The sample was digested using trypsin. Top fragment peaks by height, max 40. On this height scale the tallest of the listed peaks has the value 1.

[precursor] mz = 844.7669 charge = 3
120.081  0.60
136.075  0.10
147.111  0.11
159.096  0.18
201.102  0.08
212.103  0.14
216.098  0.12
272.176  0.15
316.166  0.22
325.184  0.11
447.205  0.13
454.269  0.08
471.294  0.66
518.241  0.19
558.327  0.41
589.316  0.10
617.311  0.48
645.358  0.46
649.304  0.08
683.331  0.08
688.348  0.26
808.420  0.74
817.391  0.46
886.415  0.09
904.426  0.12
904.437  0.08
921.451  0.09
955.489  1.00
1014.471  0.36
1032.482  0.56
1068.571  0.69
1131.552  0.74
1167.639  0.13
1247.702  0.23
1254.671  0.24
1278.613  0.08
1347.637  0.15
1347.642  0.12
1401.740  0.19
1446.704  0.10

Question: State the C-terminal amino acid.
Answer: K (lysine).

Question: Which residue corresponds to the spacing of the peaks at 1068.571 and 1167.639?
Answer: A difference of 99.068 is observed; it matches valine (V), residue mass 99.068.

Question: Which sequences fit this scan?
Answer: WIM[+15.9949]AVAESQVFSVLFYSSPNLK
ID confidence: 0.90
Not ruled out: W[+15.9949]IMAVAESQVFSVLFYSSPNLK - 0.05
These differ only in where the modification sits.

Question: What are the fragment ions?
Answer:
147.111  y1
471.294  y4
558.327  y5
645.358  y6
808.420  y7
955.489  y8
1068.571  y9
1167.639  y10
1254.671  y11
1401.740  y12
447.205  b3
518.241  b4
617.311  b5
688.348  b6
817.391  b7
904.426  b8
1032.482  b9
1131.552  b10
1278.613  b11
454.269  y4-NH3
886.415  b8-H2O
1014.471  b9-H2O
1347.642  b12-H2O
1446.704  b13-H2O
272.176  a2
589.316  a5
212.103  internal PN
216.098  internal SQ
325.184  internal PNL
120.081  F immonium
136.075  Y immonium

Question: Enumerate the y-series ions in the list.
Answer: y1, y4, y5, y6, y7, y8, y9, y10, y11 and y12.

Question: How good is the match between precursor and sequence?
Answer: Compared with the calculated m/z (844.7663), the error amounts to +0.7 ppm.

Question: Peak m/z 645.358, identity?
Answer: At m/z 645.358 the ion is y6, which denotes the last 6 residues (SSPNLK), charge 1+.

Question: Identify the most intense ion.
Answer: The signal at m/z 955.489 is annotated y8: the last 8 residues (FYSSPNLK), charge 1+.